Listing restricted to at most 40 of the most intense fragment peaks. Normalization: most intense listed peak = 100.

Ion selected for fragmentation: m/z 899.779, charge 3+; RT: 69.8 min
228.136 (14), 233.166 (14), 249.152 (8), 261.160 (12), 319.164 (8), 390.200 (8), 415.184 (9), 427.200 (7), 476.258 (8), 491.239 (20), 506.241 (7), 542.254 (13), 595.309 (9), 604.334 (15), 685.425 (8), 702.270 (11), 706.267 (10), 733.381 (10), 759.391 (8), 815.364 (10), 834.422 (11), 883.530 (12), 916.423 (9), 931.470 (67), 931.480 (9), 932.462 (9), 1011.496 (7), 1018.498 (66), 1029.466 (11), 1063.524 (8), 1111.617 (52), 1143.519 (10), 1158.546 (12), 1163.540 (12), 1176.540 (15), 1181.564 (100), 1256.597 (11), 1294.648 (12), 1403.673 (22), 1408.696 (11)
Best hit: IFPISEDC(+57.02)LTLNIYSPTEITAGDK
Reliability: 99%
PTMs: carbamidomethylation on C8; Formula: C120H189N27O41S; Explained intensity: 65%; Bond coverage: 13 of 23; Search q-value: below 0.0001
Peak identities: y11 1181.564, y9 931.470, y10 1018.498, b12 1403.673, y5 491.239, y6 604.334, b10 1176.540, internal-LN 228.136, a2 233.166, b10-H2O 1158.546, b2 261.160, y11-H2O 1163.540, y12 1294.648, y8 834.422, y13 1408.696, y7 733.381, internal-SPTE 415.184, y3 319.164, y4 390.200

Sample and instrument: Enzyme: trypsin.